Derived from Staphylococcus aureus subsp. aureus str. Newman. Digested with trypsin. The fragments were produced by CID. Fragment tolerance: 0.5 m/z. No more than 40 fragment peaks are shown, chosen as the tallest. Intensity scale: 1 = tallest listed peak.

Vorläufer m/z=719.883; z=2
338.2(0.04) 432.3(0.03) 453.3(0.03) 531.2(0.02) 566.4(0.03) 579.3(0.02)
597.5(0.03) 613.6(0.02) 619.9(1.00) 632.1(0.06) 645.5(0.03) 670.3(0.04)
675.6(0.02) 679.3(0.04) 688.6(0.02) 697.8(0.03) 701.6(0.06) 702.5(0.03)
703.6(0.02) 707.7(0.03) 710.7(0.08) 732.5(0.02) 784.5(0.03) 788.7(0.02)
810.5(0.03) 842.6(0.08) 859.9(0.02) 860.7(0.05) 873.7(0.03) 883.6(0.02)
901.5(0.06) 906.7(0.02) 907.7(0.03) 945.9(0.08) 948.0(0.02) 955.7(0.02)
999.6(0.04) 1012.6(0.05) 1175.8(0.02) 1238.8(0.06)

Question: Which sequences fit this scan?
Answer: VTPEGIYLIDYR
Assignment confidence: firm, 99%

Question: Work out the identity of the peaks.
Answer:
ion	m/z
y2+	338.2
y3+	453.3
y4+	566.4
b6-H2O+	579.3
b6+	597.5
y10++	619.9
prec-H2O++	710.7
a7+	732.5
y6+	842.6
b8+	873.7
y7+	955.7
y8+	1012.6
y10+	1238.8

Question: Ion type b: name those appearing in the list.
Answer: b6 and b8.

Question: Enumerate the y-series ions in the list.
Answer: y2, y3, y4, y6, y7, y8 and y10.